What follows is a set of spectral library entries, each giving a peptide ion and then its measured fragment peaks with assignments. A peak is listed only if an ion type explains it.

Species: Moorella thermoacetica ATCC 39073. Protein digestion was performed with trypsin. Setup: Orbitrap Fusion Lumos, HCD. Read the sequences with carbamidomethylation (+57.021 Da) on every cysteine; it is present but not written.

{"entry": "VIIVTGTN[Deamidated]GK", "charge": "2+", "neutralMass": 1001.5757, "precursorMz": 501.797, "peaks": [[790.43, 435, "y8"], [578.28, 426, "y6"], [477.23, 174, "y5"], [326.24, 111, "b3"], [319.16, 227, "y3"], [213.16, 584, "b2"], [204.13, 372, "y2"], [185.16, 999, "a2"], [147.11, 494, "y1"], [130.09, 223, "y1-17"], [129.10, 664, "y1-18"]]}
Certainty: high, 98%

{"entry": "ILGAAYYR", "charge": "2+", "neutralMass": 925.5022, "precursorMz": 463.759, "peaks": [[813.43, 278, "y7"], [700.34, 999, "y6"], [643.32, 47, "y5"], [572.29, 65, "y4"], [321.16, 49, "y2-17"], [227.18, 91, "b2"], [199.18, 349, "a2"], [175.12, 549, "y1"], [158.09, 70, "y1-17"], [136.08, 234, "Imm-Y"]]}
Certainty: high, 99%

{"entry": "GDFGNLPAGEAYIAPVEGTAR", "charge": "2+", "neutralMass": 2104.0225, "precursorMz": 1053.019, "peaks": [[1501.77, 999, "y15"], [1483.76, 78, "y15-18"], [1404.71, 113, "y14"], [1334.67, 173, "y13+i"], [1333.68, 130, "y13"], [1147.61, 239, "y11"], [1076.57, 215, "y10"], [913.51, 155, "y9"], [800.43, 328, "y8"], [729.39, 282, "y7"], [604.27, 79, "b6"], [587.25, 142, "b6-17"], [491.19, 67, "b5"], [484.24, 43, "PVEGT internal"], [474.17, 77, "b5-17"], [426.20, 70, "PAGEA internal"], [404.22, 218, "y4"], [326.17, 145, "PVE internal"], [319.14, 136, "FGN internal"], [308.16, 53, "PVE-18 internal"], [226.12, 53, "PAG internal"], [197.13, 77, "PV internal"], [175.12, 149, "y1"], [169.10, 54, "PA internal"], [136.08, 54, "Imm-Y"], [120.08, 97, "Imm-F"]]}
Certainty: high, 99%

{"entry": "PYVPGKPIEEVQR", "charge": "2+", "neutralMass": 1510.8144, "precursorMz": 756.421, "peaks": [[1251.70, 41, "y11"], [1152.64, 999, "y10"], [1135.61, 46, "y10-17"], [1055.59, 91, "y9"], [998.56, 35, "y8"], [870.47, 606, "y7"], [853.44, 23, "y7-17"], [773.42, 22, "y6"], [660.33, 35, "y5"], [626.35, 58, "y11(2+)"], [622.36, 14, "PGKPIE internal"], [576.82, 194, "y10(2+)"], [568.30, 16, "y10-17(2+)"], [531.29, 64, "y4"], [499.79, 17, "y8(2+)"], [469.23, 28, "PIEE internal"], [457.24, 15, "b4"], [435.74, 27, "y7(2+)"], [402.25, 38, "y3"], [360.19, 123, "b3"], [283.18, 227, "PGK internal"], [261.12, 759, "b2"], [233.13, 454, "a2"], [228.14, 47, "VQ internal"], [211.14, 15, "PI internal"], [200.14, 19, "VQ-28 internal"], [186.12, 93, "GK internal"], [175.12, 42, "y1"], [155.08, 21, "PG internal"], [136.08, 47, "Imm-Y"]]}
Certainty: fairly high, 90%